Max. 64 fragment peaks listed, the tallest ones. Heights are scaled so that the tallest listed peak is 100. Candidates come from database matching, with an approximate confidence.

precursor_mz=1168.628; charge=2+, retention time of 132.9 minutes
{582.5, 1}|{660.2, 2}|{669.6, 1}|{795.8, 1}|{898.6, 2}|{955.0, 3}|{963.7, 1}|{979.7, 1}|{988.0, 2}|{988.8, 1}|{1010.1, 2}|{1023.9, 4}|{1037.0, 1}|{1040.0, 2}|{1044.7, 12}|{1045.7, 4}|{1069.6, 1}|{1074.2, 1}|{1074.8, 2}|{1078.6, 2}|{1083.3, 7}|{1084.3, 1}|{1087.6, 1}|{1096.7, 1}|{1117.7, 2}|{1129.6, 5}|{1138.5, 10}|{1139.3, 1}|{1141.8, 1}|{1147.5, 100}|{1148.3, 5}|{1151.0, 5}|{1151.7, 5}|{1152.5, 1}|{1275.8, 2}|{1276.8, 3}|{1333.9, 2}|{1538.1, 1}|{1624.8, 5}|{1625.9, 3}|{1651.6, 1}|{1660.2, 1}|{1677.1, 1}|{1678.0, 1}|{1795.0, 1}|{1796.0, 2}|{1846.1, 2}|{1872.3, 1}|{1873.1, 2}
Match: (+43.01)-KSGLLGISGFSSDLRDIVEATK - very weak, 25% or K(+43.01)SGLLGISGFSSDLRDIVEATK - very weak, 10%
Peak annotations for the leading candidate: 660.2 -> y6, 1044.7 -> y9, 1624.8 -> y15, 955.0 -> y18++, 1040.0 -> y20++, 1083.3 -> y21++, 1045.7 -> y9 isotope, 1625.9 -> y15 isotope

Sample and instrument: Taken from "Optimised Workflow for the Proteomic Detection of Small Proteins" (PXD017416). Organism: Bacillus subtilis subsp. subtilis str. 168. Recorded for this sample: strain: 168 trp+; material: cells; extract: Lys-C digest; method: LTQ Orbitrap Elite, CID. Acquired with CID fragmentation. Fragment masses are of low resolution, good to about 0.5 m/z.